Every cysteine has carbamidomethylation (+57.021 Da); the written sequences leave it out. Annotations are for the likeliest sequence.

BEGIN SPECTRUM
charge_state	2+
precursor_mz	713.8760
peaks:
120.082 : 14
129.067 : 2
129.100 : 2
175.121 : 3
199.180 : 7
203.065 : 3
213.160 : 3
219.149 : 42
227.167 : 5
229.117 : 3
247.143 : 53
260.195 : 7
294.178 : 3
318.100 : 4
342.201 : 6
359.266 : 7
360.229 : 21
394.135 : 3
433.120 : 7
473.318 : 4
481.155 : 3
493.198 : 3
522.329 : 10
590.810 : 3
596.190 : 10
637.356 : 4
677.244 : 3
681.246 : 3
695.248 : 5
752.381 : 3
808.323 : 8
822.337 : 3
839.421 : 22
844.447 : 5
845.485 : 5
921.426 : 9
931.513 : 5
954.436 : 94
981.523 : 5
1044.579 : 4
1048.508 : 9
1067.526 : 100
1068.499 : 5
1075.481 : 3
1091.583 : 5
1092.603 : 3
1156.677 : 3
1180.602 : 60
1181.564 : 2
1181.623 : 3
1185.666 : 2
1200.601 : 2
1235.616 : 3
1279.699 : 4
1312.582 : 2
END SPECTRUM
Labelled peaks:
260.195: y2 +LK
359.266: y3 +V
522.329: y4 +Y
637.356: y5 +D
752.381: y6 +D
839.421: y7 +S
954.436: y8 +D
1067.526: y9 +L
1180.602: y10 +I
590.810: y10^2+
1279.699: y11 +V
247.143: b2 +FV
360.229: b3 +I
473.318: b4 +L
1068.499: b9
219.149: a2
203.065: int(DS)
213.160: int(VI)
229.117: int(LD)
342.201: int(ILD)
433.120: int(DSDD)
481.155: int(SDDY)
120.082: immonium F
Hits:
1. FVILDSDDYVLK (99%)
PTMs: none
Formula: C67H103N13O21
Error: -1.2 ppm
Share of listed intensity explained: 78%
Bond coverage: 10 of 11
Measured neutral mass: 1425.737 Da
Order taken from the database: L11-K12

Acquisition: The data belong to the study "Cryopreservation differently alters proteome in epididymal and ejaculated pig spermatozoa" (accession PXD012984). Organism(s): Sus scrofa domesticus. Proteins were proteolysed with trypsin. The peptides were measured on TripleTOF 5600.